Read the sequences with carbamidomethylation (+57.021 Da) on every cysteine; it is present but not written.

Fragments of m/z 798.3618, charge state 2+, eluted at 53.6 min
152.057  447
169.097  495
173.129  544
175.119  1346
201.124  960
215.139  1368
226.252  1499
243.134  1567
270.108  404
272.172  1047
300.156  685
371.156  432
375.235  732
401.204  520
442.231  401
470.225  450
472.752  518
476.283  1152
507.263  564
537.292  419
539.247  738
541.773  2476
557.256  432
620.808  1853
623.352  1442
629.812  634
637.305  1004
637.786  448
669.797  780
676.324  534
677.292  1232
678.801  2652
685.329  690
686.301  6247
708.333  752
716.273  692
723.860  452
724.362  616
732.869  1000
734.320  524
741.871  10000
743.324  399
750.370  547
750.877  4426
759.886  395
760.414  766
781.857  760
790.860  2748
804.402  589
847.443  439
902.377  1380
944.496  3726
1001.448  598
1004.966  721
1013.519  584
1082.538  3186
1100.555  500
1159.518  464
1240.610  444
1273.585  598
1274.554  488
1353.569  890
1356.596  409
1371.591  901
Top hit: ELSAM[Oxidation]GLDPSSAMDR 50%; alternatively ELSAMGLDPSSAM[Oxidation]DR 5%; alternatively something unlisted 45%
Peak assignments (first sequence):
152.057  447 "unknown"
169.097  495 "unknown"
173.129  544 "unknown"
175.119  1346 "y1"
201.124  960 "unknown"
215.139  1368 "a2"
226.252  1499 "unknown"
243.134  1567 "b2"
270.108  404 "unknown"
272.172  1047 "unknown"
300.156  685 "unknown"
371.156  432 "unknown"
375.235  732 "unknown"
401.204  520 "b4"
442.231  401 "unknown"
470.225  450 "unknown"
472.752  518 "unknown"
476.283  1152 "unknown"
507.263  564 "unknown"
537.292  419 "unknown"
539.247  738 "unknown"
541.773  2476 "unknown"
557.256  432 "unknown"
620.808  1853 "unknown"
623.352  1442 "unknown"
629.812  634 "unknown"
637.305  1004 "unknown"
637.786  448 "unknown"
669.797  780 "unknown"
676.324  534 "unknown"
677.292  1232 "y13++"
678.801  2652 "unknown"
685.329  690 "unknown"
686.301  6247 "unknown"
708.333  752 "unknown"
716.273  692 "unknown"
723.860  452 "unknown"
724.362  616 "unknown"
732.869  1000 "unknown"
734.320  524 "unknown"
741.871  10000 "unknown"
743.324  399 "unknown"
750.370  547 "unknown"
750.877  4426 "unknown"
759.886  395 "unknown"
760.414  766 "unknown"
781.857  760 "unknown"
790.860  2748 "unknown"
804.402  589 "unknown"
847.443  439 "unknown"
902.377  1380 "unknown"
944.496  3726 "unknown"
1001.448  598 "unknown"
1004.966  721 "unknown"
1013.519  584 "unknown"
1082.538  3186 "unknown"
1100.555  500 "unknown"
1159.518  464 "unknown"
1240.610  444 "unknown"
1273.585  598 "unknown"
1274.554  488 "unknown"
1353.569  890 "y13"
1356.596  409 "unknown"
1371.591  901 "unknown"

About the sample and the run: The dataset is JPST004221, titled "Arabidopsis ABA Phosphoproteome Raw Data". The material is from Arabidopsis thaliana. Sample conditions: strain: Col-0; genotype: wild type; material: shoot; treatment: abscisic acid (ABA); dose: 50 µM; time: 90 min; extract: phosphopeptide enrichment (HAMMOC). Peptides were generated by digestion with trypsin. Tandem mass spectra were obtained on Q Exactive by means of HCD fragmentation.